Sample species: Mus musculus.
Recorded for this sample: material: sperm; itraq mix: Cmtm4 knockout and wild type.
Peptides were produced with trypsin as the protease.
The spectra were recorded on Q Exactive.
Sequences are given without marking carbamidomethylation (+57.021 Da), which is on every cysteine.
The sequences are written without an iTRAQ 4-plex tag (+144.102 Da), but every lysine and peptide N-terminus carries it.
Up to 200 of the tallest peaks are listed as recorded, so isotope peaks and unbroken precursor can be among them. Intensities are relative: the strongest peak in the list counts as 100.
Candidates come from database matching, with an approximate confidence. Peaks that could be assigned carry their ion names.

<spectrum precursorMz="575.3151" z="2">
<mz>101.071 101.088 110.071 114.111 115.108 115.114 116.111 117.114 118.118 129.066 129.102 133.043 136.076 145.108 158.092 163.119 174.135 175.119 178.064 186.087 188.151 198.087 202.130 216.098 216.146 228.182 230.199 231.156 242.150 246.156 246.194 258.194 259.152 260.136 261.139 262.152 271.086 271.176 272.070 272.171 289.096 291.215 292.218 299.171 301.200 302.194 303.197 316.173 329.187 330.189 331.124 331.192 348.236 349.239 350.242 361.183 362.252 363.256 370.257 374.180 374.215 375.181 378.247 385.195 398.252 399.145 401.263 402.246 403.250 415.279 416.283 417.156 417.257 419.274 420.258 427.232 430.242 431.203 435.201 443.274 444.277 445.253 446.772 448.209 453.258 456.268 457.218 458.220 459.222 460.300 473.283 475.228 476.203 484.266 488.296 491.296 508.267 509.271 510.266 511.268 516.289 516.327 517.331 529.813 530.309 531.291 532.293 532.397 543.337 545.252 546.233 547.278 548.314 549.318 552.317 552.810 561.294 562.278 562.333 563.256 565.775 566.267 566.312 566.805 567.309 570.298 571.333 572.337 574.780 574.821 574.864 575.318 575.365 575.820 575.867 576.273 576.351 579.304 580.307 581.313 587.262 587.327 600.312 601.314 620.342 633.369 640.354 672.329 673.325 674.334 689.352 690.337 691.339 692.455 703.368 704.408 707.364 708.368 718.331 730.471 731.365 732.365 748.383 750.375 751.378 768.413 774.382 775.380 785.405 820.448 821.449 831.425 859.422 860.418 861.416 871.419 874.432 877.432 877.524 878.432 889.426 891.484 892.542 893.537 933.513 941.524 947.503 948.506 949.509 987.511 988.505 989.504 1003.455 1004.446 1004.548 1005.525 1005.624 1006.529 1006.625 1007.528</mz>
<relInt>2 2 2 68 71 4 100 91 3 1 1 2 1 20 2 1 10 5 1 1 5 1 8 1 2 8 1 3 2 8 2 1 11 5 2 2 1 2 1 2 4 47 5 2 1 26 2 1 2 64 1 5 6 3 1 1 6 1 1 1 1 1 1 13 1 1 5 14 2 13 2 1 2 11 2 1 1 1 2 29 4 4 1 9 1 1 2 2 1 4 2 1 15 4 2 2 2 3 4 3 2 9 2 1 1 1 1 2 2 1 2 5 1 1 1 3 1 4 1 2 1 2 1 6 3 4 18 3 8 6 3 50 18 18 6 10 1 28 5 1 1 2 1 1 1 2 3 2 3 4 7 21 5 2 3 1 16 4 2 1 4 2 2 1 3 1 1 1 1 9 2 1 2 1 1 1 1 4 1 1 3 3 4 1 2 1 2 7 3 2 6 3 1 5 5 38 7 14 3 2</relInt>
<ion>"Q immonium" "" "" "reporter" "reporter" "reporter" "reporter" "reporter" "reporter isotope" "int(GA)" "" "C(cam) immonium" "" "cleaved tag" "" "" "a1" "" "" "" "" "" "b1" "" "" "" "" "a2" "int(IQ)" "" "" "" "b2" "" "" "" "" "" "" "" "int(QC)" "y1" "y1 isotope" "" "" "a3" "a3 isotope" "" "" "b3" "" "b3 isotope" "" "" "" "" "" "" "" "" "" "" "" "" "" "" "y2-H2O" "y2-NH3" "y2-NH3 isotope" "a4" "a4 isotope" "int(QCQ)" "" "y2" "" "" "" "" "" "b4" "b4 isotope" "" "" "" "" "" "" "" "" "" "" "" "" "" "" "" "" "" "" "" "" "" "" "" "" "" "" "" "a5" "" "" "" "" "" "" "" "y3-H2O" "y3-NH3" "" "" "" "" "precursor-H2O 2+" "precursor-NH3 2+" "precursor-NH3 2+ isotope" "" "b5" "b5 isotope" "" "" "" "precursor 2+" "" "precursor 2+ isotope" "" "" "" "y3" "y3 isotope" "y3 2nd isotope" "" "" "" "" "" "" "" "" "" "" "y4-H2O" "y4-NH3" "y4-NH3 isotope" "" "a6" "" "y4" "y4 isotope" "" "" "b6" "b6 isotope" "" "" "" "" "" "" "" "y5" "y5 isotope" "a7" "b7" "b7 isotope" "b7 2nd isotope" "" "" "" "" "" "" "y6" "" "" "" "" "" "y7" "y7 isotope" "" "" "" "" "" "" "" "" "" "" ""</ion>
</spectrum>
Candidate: GGAIQCQK [secure]
Modified residues: only the fixed ones
Formula: C42[13C]6H84N14[15N]2O14S
Calculated monoisotopic mass: 1148.6216 Da
Error: -5.1 ppm
Bond coverage: 7 of 7
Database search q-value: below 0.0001
Precursor neutral mass: 1148.616 Da